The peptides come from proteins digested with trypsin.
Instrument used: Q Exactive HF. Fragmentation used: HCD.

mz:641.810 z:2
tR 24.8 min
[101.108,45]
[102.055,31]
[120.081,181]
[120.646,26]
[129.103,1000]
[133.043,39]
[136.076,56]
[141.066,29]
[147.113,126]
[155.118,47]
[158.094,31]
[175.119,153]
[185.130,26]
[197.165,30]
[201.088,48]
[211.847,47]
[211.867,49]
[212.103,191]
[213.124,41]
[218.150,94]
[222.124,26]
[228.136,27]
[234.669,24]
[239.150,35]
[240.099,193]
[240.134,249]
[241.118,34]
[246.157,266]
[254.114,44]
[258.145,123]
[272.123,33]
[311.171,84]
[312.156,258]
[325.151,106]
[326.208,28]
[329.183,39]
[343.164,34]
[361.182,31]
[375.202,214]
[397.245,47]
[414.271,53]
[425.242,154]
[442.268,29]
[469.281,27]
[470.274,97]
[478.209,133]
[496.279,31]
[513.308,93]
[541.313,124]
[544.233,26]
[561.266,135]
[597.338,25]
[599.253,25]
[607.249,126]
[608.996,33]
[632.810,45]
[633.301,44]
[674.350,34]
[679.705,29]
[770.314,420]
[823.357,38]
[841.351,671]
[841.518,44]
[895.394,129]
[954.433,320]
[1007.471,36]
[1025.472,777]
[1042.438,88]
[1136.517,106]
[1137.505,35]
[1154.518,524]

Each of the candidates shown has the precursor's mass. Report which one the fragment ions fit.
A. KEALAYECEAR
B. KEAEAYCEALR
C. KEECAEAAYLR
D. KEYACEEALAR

A
b and y ion matches: 14 for A, 6 for B, 4 for C and 5 for D.

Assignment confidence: 0.99
Marked peaks: 1025.472 [y9] | 841.351 [y7] | 1154.518 [y10] | 770.314 [y6] | 954.433 [y8] | 246.157 [y2] | 312.156 [b3-17] | 240.134 [b2-18] | 375.202 [y3] | 425.242 [b4-17] | 175.119 [y1] | 478.209 [y4] | 607.249 [y5] | 258.145 [b2] | 1136.517 [y10-18] | 513.308 [b5] | 311.171 [b3-18] | 136.076 [imm(Y)] | 414.271 [a4] | 201.088 [EA internal] | 632.810 [precursor-18^2] | 101.108 [a1] | 633.301 [precursor-17^2] | 329.183 [b3] | 1007.471 [y9-18] | 241.118 [b2-17] | 158.094 [y1-17] | 102.055 [imm(E)] | 496.279 [b5-17] | 442.268 [b4] | 185.130 [AL internal]